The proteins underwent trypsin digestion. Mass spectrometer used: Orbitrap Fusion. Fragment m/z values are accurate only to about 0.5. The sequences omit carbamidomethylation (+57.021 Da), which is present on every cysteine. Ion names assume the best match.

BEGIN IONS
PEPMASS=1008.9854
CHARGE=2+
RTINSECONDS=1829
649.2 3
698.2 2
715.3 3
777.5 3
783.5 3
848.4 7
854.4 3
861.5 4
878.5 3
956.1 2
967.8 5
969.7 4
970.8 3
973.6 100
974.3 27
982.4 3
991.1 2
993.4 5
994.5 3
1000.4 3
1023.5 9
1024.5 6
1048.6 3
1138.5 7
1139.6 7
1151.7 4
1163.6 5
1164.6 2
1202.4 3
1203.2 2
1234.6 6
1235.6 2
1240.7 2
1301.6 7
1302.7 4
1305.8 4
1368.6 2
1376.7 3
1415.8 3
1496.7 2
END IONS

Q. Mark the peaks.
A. 649.2 -> y6, 777.5 -> y7, 783.5 -> b9, 848.4 -> y8, 854.4 -> b10, 969.7 -> b11, 970.8 -> b11 M+1, 973.6 -> y20++, 1048.6 -> y10, 1151.7 -> b13-H2O, 1163.6 -> y11, 1164.6 -> y11 M+1, 1234.6 -> y12, 1235.6 -> y12 M+1, 1240.7 -> b14, 1305.8 -> y13, 1368.6 -> b15, 1376.7 -> y14, 1496.7 -> b16

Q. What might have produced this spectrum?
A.
* AGIAAEQAAADSIAQQMGGEK [high]

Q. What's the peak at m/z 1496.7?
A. Identity of m/z 1496.7: b16 - the first 16 residues (AGIAAEQAAADSIAQQ), charge 1+.

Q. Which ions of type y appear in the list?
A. y6, y7, y8, y10, y11, y12, y13, y14 and y20.

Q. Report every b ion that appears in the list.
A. b9, b10, b11, b14, b15 and b16.

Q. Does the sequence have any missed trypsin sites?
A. Missed sites: 0.